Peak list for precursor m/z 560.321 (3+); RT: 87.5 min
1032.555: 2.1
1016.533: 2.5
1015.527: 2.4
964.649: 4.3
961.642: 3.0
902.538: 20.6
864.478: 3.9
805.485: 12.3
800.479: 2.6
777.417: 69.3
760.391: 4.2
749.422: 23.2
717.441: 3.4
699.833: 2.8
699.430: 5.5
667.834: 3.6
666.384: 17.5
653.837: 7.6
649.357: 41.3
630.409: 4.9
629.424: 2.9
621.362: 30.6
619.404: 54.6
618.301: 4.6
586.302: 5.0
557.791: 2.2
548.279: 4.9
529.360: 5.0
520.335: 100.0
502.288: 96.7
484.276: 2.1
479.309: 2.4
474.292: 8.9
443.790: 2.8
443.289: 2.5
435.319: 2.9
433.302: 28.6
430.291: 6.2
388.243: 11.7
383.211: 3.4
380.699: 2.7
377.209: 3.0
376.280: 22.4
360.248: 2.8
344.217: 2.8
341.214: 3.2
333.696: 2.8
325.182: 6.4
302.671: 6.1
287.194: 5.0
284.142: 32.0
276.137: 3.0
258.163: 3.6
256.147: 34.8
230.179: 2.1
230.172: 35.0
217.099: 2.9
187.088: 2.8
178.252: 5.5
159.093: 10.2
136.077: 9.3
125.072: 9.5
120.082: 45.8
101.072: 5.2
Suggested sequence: [TMT6plex]-GTNFQPWVSGK[TMT6plex], firm
Molecular formula: C72[13C]8H121N17[15N]2O20
Share of listed intensity explained: 81%
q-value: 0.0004
Protein's organism: Desulfitobacterium hafniense
Ions assigned:
- Q immonium, 101.072
- F immonium, 120.082
- W immonium, 159.093
- intact tag, 230.172
- int. PW-CO, 256.147
- int. FQ, 276.137
- int. PW, 284.142
- b1, 287.194
- a2, 360.248
- y1, 376.280
- int. PWV, 383.211
- b2, 388.243
- y2, 433.302
- a3, 474.292
- b3-H2O, 484.276
- b3, 502.288
- y3, 520.335
- y4, 619.404
- a4, 621.362
- b4, 649.357
- a5, 749.422
- b5-NH3, 760.391
- b5, 777.417
- y5, 805.485
- y6, 902.538

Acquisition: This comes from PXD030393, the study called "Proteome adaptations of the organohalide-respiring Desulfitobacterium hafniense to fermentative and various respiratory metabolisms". The analysed material came from Desulfitobacterium hafniense DCB-2. Conditions of this sample: strain: DCB-2; material: cells; extract: OFF-Gel peptide fraction; fraction: 12. Cleavage enzyme: trypsin. Instrument: Orbitrap Fusion Lumos; fragmentation: HCD.